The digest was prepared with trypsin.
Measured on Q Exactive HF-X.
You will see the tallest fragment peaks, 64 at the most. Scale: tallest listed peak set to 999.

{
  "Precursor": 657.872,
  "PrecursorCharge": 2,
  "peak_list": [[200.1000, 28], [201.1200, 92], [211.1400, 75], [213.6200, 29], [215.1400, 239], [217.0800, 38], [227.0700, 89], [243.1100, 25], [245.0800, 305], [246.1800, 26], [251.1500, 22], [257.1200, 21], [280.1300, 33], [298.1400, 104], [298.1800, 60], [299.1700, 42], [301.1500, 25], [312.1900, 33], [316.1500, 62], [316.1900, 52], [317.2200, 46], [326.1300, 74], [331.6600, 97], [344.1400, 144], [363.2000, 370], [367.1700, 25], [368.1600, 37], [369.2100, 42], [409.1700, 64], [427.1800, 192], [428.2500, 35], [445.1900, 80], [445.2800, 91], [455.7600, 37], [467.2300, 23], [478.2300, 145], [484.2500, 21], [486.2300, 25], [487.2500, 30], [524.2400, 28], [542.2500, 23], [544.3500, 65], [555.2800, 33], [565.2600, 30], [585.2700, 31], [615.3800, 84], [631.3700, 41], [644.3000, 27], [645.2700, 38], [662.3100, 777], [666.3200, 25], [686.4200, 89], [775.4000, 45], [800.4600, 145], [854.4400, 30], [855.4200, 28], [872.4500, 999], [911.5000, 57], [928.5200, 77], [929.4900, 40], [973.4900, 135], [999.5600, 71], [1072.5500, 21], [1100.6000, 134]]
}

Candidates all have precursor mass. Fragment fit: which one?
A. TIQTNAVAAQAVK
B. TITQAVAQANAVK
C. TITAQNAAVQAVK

Answer: C, TITAQNAAVQAVK.

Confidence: 0.99
Assignments:
215.1400 → b_2
800.4600 → y_8
1100.6000 → y_11
445.2800 → y_4
686.4200 → y_7
615.3800 → y_6
928.5200 → y_9
999.5600 → y_10
544.3500 → y_5
298.1800 → b_3-H2O
911.5000 → y_9-NH3
316.1900 → b_3
317.2200 → y_3
369.2100 → b_4-H2O
299.1700 → internal AVQ
428.2500 → y_4-NH3
246.1800 → y_2
301.1500 → internal TAQ